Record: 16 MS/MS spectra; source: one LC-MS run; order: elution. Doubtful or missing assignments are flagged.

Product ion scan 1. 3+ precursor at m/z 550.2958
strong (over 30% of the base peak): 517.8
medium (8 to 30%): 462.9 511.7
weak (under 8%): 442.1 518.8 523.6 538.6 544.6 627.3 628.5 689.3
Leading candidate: [TMT6plex]-GLASS[Phospho]PTGGALRPR
Conf.: 0.50
Other possibilities: [TMT6plex]-GLAS[Phospho]SPTGGALRPR (confidence 0.10)
Same sequence; the site is what is uncertain.
Fragment matches (first sequence): {"462.9": "y9++", "627.3": "b5-H3PO4", "442.1": "b8-H3PO4++", "517.8": "precursor-H3PO4+++", "544.6": "precursor-H2O+++", "628.5": "b5-H3PO4 iso1"}

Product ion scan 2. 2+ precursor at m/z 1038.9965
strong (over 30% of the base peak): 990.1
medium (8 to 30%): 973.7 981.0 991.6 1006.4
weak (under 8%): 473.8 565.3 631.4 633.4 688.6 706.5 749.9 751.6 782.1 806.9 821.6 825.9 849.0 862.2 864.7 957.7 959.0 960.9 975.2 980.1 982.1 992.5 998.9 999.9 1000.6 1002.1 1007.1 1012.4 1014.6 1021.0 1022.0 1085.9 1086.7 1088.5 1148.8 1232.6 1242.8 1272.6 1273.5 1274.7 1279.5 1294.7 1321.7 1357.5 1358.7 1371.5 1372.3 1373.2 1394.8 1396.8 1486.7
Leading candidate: [TMT6plex]-TGNES[Phospho]GSNLSDSGSVK[TMT6plex]
Conf.: 0.60
Other possibilities: [TMT6plex]-TGNESGSNLS[Phospho]DSGSVK[TMT6plex] (confidence 0.15); [TMT6plex]-TGNESGS[Phospho]NLSDSGSVK[TMT6plex] (confidence 0.10)
Same sequence; the site is what is uncertain.
Fragment matches (first sequence): {"706.5": "y5", "1279.5": "y11", "1371.5": "b11", "1273.5": "b11-H3PO4", "990.1": "precursor-H3PO4++", "1274.7": "b11-H3PO4 iso1", "1372.3": "b11 iso1"}

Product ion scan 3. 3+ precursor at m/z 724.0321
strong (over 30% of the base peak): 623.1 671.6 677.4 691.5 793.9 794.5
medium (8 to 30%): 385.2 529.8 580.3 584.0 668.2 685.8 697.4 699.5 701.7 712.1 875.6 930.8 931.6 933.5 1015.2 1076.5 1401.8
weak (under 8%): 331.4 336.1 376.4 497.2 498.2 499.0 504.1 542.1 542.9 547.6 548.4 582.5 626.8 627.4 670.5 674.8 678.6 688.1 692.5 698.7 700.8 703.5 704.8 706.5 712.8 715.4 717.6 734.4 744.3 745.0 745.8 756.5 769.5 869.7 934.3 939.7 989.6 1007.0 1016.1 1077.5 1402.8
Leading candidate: [TMT6plex]-TTRT[Phospho]PEVSGYTYEK[TMT6plex]
Conf.: 0.70
Other possibilities: [TMT6plex]-TT[Phospho]RTPEVSGYTYEK[TMT6plex] (confidence 0.25)
Same sequence; the site is what is uncertain.
Fragment matches (first sequence): {"668.2": "y3", "989.6": "y6", "1076.5": "y7", "529.8": "y7-H2O++", "336.1": "b4-H3PO4++", "499.0": "b7-H3PO4++", "701.7": "y10++ or b10++", "1401.8": "y10 or b10", "691.5": "precursor-H3PO4+++", "1077.5": "y7 iso1"}

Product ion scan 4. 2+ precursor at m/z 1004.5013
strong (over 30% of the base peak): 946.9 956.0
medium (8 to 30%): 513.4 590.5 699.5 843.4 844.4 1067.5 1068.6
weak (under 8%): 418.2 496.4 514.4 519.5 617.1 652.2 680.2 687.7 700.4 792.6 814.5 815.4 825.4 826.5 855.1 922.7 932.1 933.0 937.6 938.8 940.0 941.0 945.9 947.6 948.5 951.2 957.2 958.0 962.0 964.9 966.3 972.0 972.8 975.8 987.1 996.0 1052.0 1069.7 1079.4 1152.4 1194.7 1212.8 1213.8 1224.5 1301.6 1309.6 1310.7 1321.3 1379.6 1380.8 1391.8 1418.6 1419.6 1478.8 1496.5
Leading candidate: [TMT6plex]-TSTAPSS[Phospho]PGVDSVPLQR
Conf.: 0.85
Other possibilities: [TMT6plex]-TSTAPS[Phospho]SPGVDSVPLQR (confidence 0.15)
Same sequence; the site is what is uncertain.
Modified residues: a TMT 6/10/11-plex tag on the N-terminus and phosphorylation on S7
Theoretical neutral mass: 2006.9877 Da
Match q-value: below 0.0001
Fragment matches (first sequence): {"513.4": "y4", "699.5": "y6", "814.5": "y7", "1067.5": "y10", "1418.6": "y13", "519.5": "b3", "590.5": "b4", "1194.7": "b10", "1309.6": "b11", "1391.8": "y14-H3PO4", "843.4": "b7-H3PO4", "956.0": "precursor-H3PO4++", "514.4": "y4 iso1", "700.4": "y6 iso1", "1310.7": "b11 iso1", "1419.6": "y13 iso1"}

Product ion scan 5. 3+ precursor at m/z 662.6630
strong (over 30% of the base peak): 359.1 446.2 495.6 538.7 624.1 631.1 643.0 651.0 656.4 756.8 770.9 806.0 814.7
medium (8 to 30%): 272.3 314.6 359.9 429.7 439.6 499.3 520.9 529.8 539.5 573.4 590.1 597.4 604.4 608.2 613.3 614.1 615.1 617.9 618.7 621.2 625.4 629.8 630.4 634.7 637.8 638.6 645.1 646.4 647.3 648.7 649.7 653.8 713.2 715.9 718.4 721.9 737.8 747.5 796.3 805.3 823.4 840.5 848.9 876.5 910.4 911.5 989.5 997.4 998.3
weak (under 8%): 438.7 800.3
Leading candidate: [TMT6plex]-SVSGASTGLSSS[Phospho]PLSSPR
Conf.: 0.90
Other possibilities: [TMT6plex]-SVSGASTGLSS[Phospho]SPLSSPR (confidence 0.05)
Same sequence; the site is what is uncertain.
Modified residues: a TMT 6/10/11-plex tag on the N-terminus and phosphorylation on S12
Theoretical neutral mass: 1984.9670 Da
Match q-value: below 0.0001
Fragment matches (first sequence): {"272.3": "y2", "359.1": "y3", "446.2": "y4", "656.4": "y6", "823.4": "y7", "910.4": "y8", "997.4": "y9", "499.3": "y9++", "718.4": "b6", "876.5": "b8", "438.7": "b8++", "989.5": "b9", "495.6": "b9++", "538.7": "b10++", "770.9": "b14++", "814.7": "b15++", "721.9": "b14-H3PO4++", "630.4": "precursor-H3PO4+++", "911.5": "y8 iso1", "998.3": "y9 iso1"}

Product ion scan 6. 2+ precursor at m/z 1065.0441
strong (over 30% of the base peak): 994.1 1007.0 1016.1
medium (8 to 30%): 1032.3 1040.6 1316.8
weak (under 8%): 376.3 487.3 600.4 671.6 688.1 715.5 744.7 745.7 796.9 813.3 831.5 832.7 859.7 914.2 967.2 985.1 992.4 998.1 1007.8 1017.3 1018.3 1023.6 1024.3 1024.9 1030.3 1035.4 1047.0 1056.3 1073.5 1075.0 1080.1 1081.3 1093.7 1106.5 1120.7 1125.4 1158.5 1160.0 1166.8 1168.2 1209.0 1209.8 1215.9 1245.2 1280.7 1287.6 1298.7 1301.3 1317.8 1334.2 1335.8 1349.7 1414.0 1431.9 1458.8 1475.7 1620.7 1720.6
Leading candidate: [TMT6plex]-S[Phospho]TSIDTGPTESPASLK[TMT6plex]
Conf.: 0.40
Other possibilities: [TMT6plex]-STS[Phospho]IDTGPTESPASLK[TMT6plex] (confidence 0.35); [TMT6plex]-ST[Phospho]SIDTGPTESPASLK[TMT6plex] (confidence 0.25)
Same sequence; the site is what is uncertain.
Fragment matches (first sequence): {"376.3": "y1", "744.7": "y5", "831.5": "y6", "1215.9": "y10", "1316.8": "y11", "1431.9": "y12", "1298.7": "b10", "1414.0": "y12-H2O", "487.3": "b3-H3PO4", "600.4": "b4-H3PO4", "715.5": "b5-H3PO4", "1280.7": "b10-H2O", "1287.6": "b11-H3PO4", "1040.6": "a8", "1016.1": "precursor-H3PO4++", "1056.3": "precursor-H2O++", "745.7": "y5 iso1", "832.7": "y6 iso1", "1317.8": "y11 iso1"}

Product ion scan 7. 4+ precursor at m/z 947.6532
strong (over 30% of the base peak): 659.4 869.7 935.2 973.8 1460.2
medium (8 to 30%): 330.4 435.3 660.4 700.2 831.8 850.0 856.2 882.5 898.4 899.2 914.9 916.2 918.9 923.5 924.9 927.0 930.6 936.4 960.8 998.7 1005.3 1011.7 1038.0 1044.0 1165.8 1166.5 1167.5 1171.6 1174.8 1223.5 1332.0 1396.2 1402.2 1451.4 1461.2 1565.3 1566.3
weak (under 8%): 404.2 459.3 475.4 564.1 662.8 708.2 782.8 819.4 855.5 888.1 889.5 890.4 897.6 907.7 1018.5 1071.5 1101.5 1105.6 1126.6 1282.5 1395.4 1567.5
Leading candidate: [TMT6plex]-SQSELDDQHDYDSVAS[Phospho]DEDTDQEPLPSAGATR
Conf.: 0.45
Other possibilities: [TMT6plex]-SQSELDDQHDYDS[Phospho]VASDEDTDQEPLPSAGATR (confidence 0.25); [TMT6plex]-SQSELDDQHDY[Phospho]DSVASDEDTDQEPLPSAGATR (confidence 0.10)
Same sequence; the site is what is uncertain.
Fragment matches (first sequence): {"404.2": "y4", "475.4": "y5", "659.4": "y7", "869.7": "y9", "435.3": "y9++", "998.7": "y10", "1126.6": "y11", "564.1": "y11++", "935.2": "y17++", "889.5": "b6", "924.9": "b14++", "960.8": "b15++", "1044.0": "b16++", "1101.5": "b17++", "1166.5": "b18++", "1223.5": "b19++", "1460.2": "b23++", "1565.3": "b25++", "1174.8": "b19-H3PO4++", "1282.5": "b21-H3PO4++", "1451.4": "b23-H2O++", "330.4": "y7++ or y3-NH3", "923.5": "precursor-H3PO4++++", "660.4": "y7 iso1"}

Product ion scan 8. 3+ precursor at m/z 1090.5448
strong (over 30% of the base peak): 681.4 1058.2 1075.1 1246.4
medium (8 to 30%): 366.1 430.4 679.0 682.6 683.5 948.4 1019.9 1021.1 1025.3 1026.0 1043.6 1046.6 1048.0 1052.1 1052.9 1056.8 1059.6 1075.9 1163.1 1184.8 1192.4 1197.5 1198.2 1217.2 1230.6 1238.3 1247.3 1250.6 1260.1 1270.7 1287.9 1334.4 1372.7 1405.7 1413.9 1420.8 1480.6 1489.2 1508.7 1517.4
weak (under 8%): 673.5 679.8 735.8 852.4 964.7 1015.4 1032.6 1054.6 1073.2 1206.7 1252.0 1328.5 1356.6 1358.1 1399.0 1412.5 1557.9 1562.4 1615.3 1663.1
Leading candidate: [TMT6plex]-TVPAT[Phospho]PPRTGS[Phospho]PLTVATGNDQAATEAK[TMT6plex]
Conf.: 0.50
Other possibilities: [TMT6plex]-TVPATPPRTGS[Phospho]PLTVATGNDQAAT[Phospho]EAK[TMT6plex] (confidence 0.10); [TMT6plex]-TVPAT[Phospho]PPRTGSPLTVATGNDQAAT[Phospho]EAK[TMT6plex] (confidence 0.10); [TMT6plex]-TVPATPPRT[Phospho]GS[Phospho]PLTVATGNDQAATEAK[TMT6plex] (confidence 0.05)
Same sequence; the site is what is uncertain.
Fragment matches (first sequence): {"1405.7": "y12", "1246.4": "y22++", "1420.8": "y25++", "430.4": "b2", "1230.6": "b9", "1048.0": "b18++", "681.4": "b5-H3PO4", "1270.7": "b10-NH3", "1356.6": "b11-H3PO4", "679.0": "b11-H3PO4++", "1217.2": "b21-H2O++", "1399.0": "b26-H3PO4++", "1197.5": "y22-H3PO4++ or y21++", "1287.9": "y23-H3PO4++ or b10", "1058.2": "precursor-H3PO4+++", "682.6": "b5-H3PO4 iso1"}

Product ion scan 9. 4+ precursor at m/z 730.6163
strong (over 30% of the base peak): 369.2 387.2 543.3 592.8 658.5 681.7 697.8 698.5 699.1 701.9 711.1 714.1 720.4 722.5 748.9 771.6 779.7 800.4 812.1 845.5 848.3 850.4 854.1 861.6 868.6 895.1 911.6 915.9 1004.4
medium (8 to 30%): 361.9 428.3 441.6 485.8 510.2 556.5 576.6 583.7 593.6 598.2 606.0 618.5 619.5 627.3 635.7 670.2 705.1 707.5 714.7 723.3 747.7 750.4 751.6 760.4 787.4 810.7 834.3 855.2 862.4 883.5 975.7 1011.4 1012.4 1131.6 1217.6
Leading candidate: [TMT6plex]-AQTQPDDQAIQAGS[Phospho]TQGLQEGVLVR
Conf.: 0.60
Other possibilities: [TMT6plex]-AQTQPDDQAIQAGST[Phospho]QGLQEGVLVR (confidence 0.30)
Same sequence; the site is what is uncertain.
Fragment matches (first sequence): {"387.2": "y3", "543.3": "y5", "800.4": "y7", "485.8": "y9++", "747.7": "y14++", "868.6": "y16++", "1131.6": "y21++", "658.5": "b4", "748.9": "b12++", "911.6": "b15++", "975.7": "b16++", "1004.4": "b17++", "1217.6": "b21++", "369.2": "y3-H2O", "1011.4": "b18-H3PO4++", "812.1": "y15++ or b14-H3PO4++"}

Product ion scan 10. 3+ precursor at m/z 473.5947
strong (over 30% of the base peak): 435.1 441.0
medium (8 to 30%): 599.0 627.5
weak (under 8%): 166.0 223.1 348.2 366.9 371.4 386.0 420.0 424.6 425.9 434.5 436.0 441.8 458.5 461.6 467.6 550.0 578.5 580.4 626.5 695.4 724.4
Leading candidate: [TMT6plex]-T[Phospho]LSIDK[TMT6plex]GF
Conf.: 0.60
Other possibilities: [TMT6plex]-TLS[Phospho]IDK[TMT6plex]GF (confidence 0.40)
Same sequence; the site is what is uncertain.
Fragment matches (first sequence): {"166.0": "y1", "223.1": "y2", "580.4": "y3", "695.4": "y4", "348.2": "y4++", "724.4": "b4", "599.0": "b6++", "627.5": "b7++", "626.5": "b4-H3PO4", "371.4": "b5-H3PO4++", "550.0": "b6-H3PO4++", "578.5": "b7-H3PO4++", "441.0": "precursor-H3PO4+++"}

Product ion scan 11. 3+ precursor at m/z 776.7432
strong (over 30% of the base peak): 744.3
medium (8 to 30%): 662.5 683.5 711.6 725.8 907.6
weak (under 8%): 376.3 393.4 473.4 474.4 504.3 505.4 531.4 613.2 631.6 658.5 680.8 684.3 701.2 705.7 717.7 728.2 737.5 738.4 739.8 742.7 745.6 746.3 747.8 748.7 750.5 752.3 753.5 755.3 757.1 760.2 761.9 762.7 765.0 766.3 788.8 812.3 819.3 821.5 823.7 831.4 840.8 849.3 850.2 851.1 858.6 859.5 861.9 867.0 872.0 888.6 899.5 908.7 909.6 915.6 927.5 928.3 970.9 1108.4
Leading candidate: [TMT6plex]-TSLPPIS[Phospho]PGRYS[Phospho]PIPK[TMT6plex]
Conf.: 0.95
Other possibilities: none close
Modified residues: a TMT 6/10/11-plex tag on the N-terminus, phosphorylation on S7, phosphorylation on S12 and a TMT 6/10/11-plex tag on K16
Theoretical neutral mass: 2327.2097 Da
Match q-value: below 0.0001
Fragment matches: {"376.3": "y1", "473.4": "y2", "683.5": "y4", "662.5": "y9++", "899.5": "y13++", "531.4": "b3", "907.6": "b7-H3PO4", "744.3": "precursor-H3PO4+++", "474.4": "y2 iso1", "684.3": "y4 iso1", "908.7": "b7-H3PO4 iso1"}

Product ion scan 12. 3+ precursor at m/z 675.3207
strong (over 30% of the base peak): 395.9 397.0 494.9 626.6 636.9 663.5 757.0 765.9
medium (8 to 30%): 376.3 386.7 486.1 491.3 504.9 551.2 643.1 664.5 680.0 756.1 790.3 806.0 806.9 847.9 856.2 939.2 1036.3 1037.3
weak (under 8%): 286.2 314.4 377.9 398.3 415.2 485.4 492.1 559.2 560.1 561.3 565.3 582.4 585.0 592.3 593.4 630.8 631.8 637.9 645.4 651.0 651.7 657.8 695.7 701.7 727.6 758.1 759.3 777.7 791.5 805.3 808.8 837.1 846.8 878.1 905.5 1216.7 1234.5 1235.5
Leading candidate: [Acetyl]-SALTPPT[Phospho]DMPTPTTDK[TMT6plex]
Conf.: 0.65
Other possibilities: [Acetyl]-SALTPPTDMPT[Phospho]PTTDK[TMT6plex] (confidence 0.35)
Same sequence; the site is what is uncertain.
Fragment matches (first sequence): {"376.3": "y1", "491.3": "y2", "592.3": "y3", "494.9": "y7++", "757.0": "y11++", "856.2": "y13++", "415.2": "b4", "905.5": "b8", "1036.3": "b9", "1234.5": "b11", "286.2": "a3", "395.9": "y5++ or b7++", "790.3": "b7 or y5", "643.1": "precursor-H3PO4+++", "492.1": "y2 iso1"}

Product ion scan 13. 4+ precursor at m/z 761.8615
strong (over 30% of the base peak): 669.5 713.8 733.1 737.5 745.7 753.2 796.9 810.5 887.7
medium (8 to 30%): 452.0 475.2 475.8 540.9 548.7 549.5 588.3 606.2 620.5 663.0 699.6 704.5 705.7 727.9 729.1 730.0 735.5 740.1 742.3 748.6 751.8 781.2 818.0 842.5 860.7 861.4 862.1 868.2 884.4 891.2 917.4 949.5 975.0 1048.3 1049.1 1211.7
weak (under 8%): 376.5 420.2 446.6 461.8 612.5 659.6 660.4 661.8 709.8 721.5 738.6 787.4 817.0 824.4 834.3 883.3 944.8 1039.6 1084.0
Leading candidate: [TMT6plex]-GMYDGPVFDLTTT[Phospho]PK[TMT6plex]GGT[Phospho]PAGSTR
Conf.: 0.65
Other possibilities: [TMT6plex]-GMYDGPVFDLT[Phospho]TTPK[TMT6plex]GGT[Phospho]PAGSTR (confidence 0.20); [TMT6plex]-GMYDGPVFDLTT[Phospho]TPK[TMT6plex]GGT[Phospho]PAGSTR (confidence 0.15)
Same sequence; the site is what is uncertain.
Fragment matches (first sequence): {"420.2": "y4", "588.3": "y6", "883.3": "y9", "669.5": "y11++", "810.5": "y13++", "917.4": "y15++", "975.0": "y16++", "1048.3": "y17++", "699.6": "y17+++", "753.2": "b5", "949.5": "b7", "1211.7": "b9", "1039.6": "y17-H2O++", "887.7": "y23-H3PO4+++", "737.5": "precursor-H3PO4++++"}

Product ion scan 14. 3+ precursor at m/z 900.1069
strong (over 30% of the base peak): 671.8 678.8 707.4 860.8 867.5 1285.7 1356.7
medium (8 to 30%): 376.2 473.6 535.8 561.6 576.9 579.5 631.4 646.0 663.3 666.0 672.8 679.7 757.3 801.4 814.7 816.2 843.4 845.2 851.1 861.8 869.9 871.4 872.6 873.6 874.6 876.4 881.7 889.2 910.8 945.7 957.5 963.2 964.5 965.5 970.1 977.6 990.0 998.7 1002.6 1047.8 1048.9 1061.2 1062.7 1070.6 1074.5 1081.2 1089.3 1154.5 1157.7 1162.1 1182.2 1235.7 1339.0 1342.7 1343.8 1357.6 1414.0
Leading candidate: [TMT6plex]-LSPWEDLSQAPTM[Oxidation]DS[Phospho]PLEK[TMT6plex]
Conf.: 0.90
Other possibilities: none close
Modified residues: a TMT 6/10/11-plex tag on the N-terminus, oxidation on M13, phosphorylation on S15 and a TMT 6/10/11-plex tag on K19
Theoretical neutral mass: 2697.3014 Da
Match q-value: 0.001
Fragment matches: {"376.2": "y1", "1342.7": "y9", "671.8": "y9++", "707.4": "y10++", "871.4": "y13++", "957.5": "b6", "1070.6": "b7", "1157.7": "b8", "1285.7": "b9", "1356.7": "b10", "678.8": "b10++", "1162.1": "b18++", "867.5": "precursor-H3PO4+++", "1343.8": "y9 iso1", "1357.6": "b10 iso1"}

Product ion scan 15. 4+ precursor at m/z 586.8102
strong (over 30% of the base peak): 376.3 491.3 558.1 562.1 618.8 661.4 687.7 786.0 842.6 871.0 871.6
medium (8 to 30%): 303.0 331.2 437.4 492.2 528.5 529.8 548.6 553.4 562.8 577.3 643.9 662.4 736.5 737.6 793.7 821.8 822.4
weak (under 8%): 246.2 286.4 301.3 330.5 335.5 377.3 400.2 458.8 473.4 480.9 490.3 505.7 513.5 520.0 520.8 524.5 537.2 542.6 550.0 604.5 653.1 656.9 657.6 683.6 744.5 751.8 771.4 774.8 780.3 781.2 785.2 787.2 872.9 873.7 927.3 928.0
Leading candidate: [TMT6plex]-SLS[Phospho]TSGESLYHVLGLDK[TMT6plex]
Conf.: 0.40
Other possibilities: [TMT6plex]-SLST[Phospho]SGESLYHVLGLDK[TMT6plex] (confidence 0.20); [TMT6plex]-S[Phospho]LSTSGESLYHVLGLDK[TMT6plex] (confidence 0.15); [TMT6plex]-SLSTSGES[Phospho]LYHVLGLDK[TMT6plex] (confidence 0.15)
Same sequence; the site is what is uncertain.
Fragment matches (first sequence): {"376.3": "y1", "491.3": "y2", "604.5": "y3", "303.0": "y3++", "661.4": "y4", "331.2": "y4++", "643.9": "y9++", "529.8": "b8++", "736.5": "b11++", "786.0": "b12++", "842.6": "b13++", "871.0": "b14++", "473.4": "y2-H2O", "744.5": "b6-H3PO4", "480.9": "b8-H3PO4++", "618.8": "b10-H3PO4++", "793.7": "b13-H3PO4++", "822.4": "b14-H3PO4++", "437.4": "y6++ or b7-H3PO4++", "577.3": "b9-H2O++ or y14-H2O+++", "687.7": "y10++ or b11-H3PO4++", "562.1": "precursor-H3PO4++++", "377.3": "y1 iso1", "492.2": "y2 iso1", "662.4": "y4 iso1"}

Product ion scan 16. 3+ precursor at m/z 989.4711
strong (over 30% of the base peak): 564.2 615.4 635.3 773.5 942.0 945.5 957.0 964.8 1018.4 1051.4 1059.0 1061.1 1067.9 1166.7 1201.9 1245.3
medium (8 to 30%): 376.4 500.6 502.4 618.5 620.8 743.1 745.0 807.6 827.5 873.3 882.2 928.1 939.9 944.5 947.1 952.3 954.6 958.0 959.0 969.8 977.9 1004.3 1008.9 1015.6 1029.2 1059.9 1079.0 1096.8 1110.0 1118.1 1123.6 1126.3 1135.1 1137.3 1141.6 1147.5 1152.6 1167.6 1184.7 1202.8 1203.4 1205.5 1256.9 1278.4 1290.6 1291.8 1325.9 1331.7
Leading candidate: [TMT6plex]-AAQSSVTAS[Phospho]PQTEEFFDLIASSQSR
Conf.: 0.65
Other possibilities: [TMT6plex]-AAQSSVTASPQT[Phospho]EEFFDLIASSQSR (confidence 0.10); [TMT6plex]-AAQSSVT[Phospho]ASPQTEEFFDLIASSQSR (confidence 0.05)
Same sequence; the site is what is uncertain.
Fragment matches (first sequence): {"564.2": "y5", "635.3": "y6", "1123.6": "y10", "928.1": "y16++", "1147.5": "y20++", "773.5": "b6", "945.5": "b8", "1110.0": "b18++", "1166.7": "b19++", "1201.9": "b20++", "1245.3": "b21++", "1141.6": "y21-H3PO4++", "873.3": "b15-H3PO4++", "947.1": "b16-H3PO4++", "1061.1": "b18-H3PO4++", "957.0": "precursor-H3PO4+++"}

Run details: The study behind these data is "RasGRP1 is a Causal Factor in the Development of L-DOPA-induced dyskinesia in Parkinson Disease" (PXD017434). This sample is of Mus musculus origin. Striatum lysed in RIPA, acetone precipitated, reduced/alkylated, trypsin digested, TMT labelled and pooled; phosphopeptides enriched with Fe-NTA; nanoLC on PepMap C18 (240 min gradient), Orbitrap Fusion SPS-MS3. Sample conditions: material: striatum; treatment: L-DOPA; extract: phosphopeptide enrichment (Fe-NTA). Digestion: trypsin. Data were collected with CID fragmentation on Orbitrap Fusion. MS2 resolution: low (0.5 m/z tolerance).